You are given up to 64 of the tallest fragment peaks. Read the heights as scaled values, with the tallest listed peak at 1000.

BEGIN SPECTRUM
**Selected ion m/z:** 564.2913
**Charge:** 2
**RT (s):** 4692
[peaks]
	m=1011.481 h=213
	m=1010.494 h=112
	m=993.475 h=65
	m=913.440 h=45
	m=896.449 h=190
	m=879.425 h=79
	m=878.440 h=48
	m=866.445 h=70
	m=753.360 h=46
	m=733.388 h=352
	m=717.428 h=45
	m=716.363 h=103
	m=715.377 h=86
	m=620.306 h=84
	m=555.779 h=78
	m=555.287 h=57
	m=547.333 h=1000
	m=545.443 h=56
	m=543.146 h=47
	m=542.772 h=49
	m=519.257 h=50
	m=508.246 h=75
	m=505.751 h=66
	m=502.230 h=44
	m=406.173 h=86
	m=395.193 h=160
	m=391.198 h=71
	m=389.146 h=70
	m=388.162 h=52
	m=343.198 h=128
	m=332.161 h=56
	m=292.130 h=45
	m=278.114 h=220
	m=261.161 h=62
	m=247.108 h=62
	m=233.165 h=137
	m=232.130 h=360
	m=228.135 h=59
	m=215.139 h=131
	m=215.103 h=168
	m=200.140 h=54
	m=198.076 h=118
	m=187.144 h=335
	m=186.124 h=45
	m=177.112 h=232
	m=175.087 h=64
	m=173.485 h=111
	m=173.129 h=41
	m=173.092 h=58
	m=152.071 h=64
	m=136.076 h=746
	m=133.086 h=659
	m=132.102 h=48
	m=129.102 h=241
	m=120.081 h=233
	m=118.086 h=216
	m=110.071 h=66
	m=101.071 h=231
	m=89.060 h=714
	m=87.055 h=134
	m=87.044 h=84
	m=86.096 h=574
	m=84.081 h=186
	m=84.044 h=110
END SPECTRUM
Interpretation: TLQYNIYNV [very high]
Mods: none | Formula: C52H78N12O16 | Calculated monoisotopic mass: 1126.5659 Da | Mass error: +1.9 ppm | Matched intensity: 50% | Protein's organism: Homo sapiens
Annotation: imm. Q-NH3 = 84.044, imm. L/I = 86.096, imm. N = 87.055, imm. Q = 101.071, y1 = 118.086, imm. Y = 136.076, a2 = 187.144, internal-NI-CO = 200.140, y2-NH3 = 215.103, b2 = 215.139, internal-NI = 228.135, y2 = 232.130, internal-YN = 278.114, internal-QY = 292.130, b3 = 343.198, internal-YNI = 391.198, y3 = 395.193, internal-QYN = 406.173, internal-LQYN = 519.257, p-H2O++ = 555.287, p-NH3++ = 555.779, b5 = 620.306, b6-H2O = 715.377, b6-NH3 = 716.363, b6 = 733.388, b7-H2O = 878.440, b7-NH3 = 879.425, b7 = 896.449, y7 = 913.440, b8-NH3 = 993.475, b8 = 1010.494

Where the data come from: Source species: Homo sapiens. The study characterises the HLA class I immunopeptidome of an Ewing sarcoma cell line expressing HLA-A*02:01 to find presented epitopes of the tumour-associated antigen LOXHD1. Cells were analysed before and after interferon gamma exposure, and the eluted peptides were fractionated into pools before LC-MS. Conditions of this sample: run type: fraction series; strain: SK-N-MC expressing HLA-A*02:01; material: cells; health: Ewing sarcoma; treatment: interferon gamma; dose: 100 IU/mL; time: 24 h; extract: HLA class I peptides (bb7.2 immunoprecipitation); fraction: 1. Data were acquired on peptides that had not been treated with a protease. Mass spectrometer Orbitrap Fusion, fragmentation HCD.